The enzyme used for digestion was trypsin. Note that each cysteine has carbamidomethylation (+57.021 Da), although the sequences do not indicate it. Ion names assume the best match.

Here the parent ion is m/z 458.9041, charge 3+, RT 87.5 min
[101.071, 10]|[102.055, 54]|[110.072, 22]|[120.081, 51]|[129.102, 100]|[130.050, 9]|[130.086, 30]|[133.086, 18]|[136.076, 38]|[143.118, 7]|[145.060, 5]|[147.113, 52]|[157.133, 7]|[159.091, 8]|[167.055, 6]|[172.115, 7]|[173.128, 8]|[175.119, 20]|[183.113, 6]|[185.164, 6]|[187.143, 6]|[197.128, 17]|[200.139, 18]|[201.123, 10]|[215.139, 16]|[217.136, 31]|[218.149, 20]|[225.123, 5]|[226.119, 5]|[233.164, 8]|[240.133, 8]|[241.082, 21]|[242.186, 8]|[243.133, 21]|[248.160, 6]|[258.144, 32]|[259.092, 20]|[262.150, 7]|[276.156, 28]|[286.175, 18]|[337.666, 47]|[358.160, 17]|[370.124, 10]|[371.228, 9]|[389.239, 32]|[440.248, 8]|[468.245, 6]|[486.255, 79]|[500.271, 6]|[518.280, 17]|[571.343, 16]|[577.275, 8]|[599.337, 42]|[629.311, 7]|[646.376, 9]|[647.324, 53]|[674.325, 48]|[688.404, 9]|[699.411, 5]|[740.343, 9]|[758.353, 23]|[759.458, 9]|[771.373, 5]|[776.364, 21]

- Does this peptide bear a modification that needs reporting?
  No, nothing to report.

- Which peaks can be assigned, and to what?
  y_1 147.11 | y_2 276.16 | y_3 389.24 | y_4 518.28 | y_5 647.32 | y_6 776.36 | b_2 242.19 | b_3 371.23 | b_4 486.26 | b_5 599.34 | y_1-18 129.10 | y_1-17 130.09 | y_2-18 258.14 | y_4-18 500.27 | y_5-18 629.31 | y_6-18 758.35 | b_4-18 468.25 | a_5 571.34 | int LED 358.16 | E immonium 102.06

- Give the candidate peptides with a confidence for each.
  1. KLEDIEEELEK	very high

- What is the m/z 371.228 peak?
  The m/z 371.228 peak is b_3, meaning the first 3 residues (KLE), charge 1+.

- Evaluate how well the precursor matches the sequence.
  Calculated m/z 458.9048 implies an error of -1.5 ppm.

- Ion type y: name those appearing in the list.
  y1, y2, y3, y4, y5 and y6.

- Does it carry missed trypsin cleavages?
  1 left uncut: after K1.